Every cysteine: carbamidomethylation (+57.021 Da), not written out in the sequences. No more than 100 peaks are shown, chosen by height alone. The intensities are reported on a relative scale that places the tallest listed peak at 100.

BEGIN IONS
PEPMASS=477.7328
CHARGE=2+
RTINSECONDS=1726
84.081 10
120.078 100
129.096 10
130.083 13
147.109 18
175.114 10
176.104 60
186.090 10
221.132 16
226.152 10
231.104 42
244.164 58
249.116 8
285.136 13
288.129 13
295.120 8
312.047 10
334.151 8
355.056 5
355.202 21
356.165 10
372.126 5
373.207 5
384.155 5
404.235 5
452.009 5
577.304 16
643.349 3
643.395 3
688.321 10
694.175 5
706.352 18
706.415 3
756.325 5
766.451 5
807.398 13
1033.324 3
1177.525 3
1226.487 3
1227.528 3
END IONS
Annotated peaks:
147.109 → y1
244.164 → y2
373.207 → y3
577.304 → y5
706.352 → y6
807.398 → y7
249.116 → b2
130.083 → y1-NH3
226.152 → y2-H2O
355.202 → y3-H2O
688.321 → y6-H2O
231.104 → b2-H2O
221.132 → a2
84.081 → Imm-K-NH3
120.078 → Imm-F
Possible peptides:
  FTEGFEPK (prob. 99%)
Precursor error: +1.7 ppm; Cleavages seen: 6 of 7; Neutral mass: 953.451 Da; Order taken from the database: G4-F5

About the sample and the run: Proteolytic enzyme: trypsin.